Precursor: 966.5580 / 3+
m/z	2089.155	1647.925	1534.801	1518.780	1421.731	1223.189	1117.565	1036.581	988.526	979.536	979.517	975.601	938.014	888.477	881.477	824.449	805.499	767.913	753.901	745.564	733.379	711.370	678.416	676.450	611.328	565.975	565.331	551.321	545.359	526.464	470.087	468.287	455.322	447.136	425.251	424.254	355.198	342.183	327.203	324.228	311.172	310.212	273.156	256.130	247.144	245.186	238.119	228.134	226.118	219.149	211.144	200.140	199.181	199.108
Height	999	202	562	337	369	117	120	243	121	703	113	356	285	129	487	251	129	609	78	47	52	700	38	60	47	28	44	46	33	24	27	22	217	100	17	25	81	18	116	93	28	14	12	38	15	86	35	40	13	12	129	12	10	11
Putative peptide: ALLKHLEGISDEDIINITLPTGVPILL (good, 90%)
Modified residues: none
Calculated monoisotopic mass: 2896.6525 Da
Precursor error: -0.1 ppm
Bond coverage: 12 of 26
Residues the ladder does not order: A1-L6, G8-I9, S10-D13, P20-V23, P24-I25
Fragment assignments:
  245.19 y(2)
  455.32 y(4)
  676.45 b(6)
  805.50 b(7)
  975.60 b(9)
  1421.73 b(13)
  711.37 b(13)(2+)
  1534.80 b(14)
  767.91 b(14)(2+)
  1647.93 b(15)
  824.45 b(15)(2+)
  881.48 b(16)(2+)
  938.01 b(17)(2+)
  988.53 b(18)(2+)
  2089.16 b(19)
  545.36 b(5)-H2O
  979.54 b(18)-H2O(2+)
  1036.58 b(19)-NH3(2+)
  199.11 int PT
  200.14 int IN-CO
  211.14 int LP
  228.13 int IN
  238.12 int PTG-H2O
  256.13 int PTG
  310.21 int VPI
  324.23 int PIL
  355.20 int PTGV
  447.14 int SDED
  565.33 int PTGVPI

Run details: The sample under study is from Mus musculus. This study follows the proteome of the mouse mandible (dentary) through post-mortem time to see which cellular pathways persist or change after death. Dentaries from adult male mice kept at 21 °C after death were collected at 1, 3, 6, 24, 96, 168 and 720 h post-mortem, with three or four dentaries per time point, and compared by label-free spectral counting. Recorded for this sample: strain: CBB6F1; material: mandible (dentary); genotype: wild type; treatment: post-mortem at 21 °C; time: 24 h post-mortem. Digestion was done with trypsin. Instrument = Q Exactive.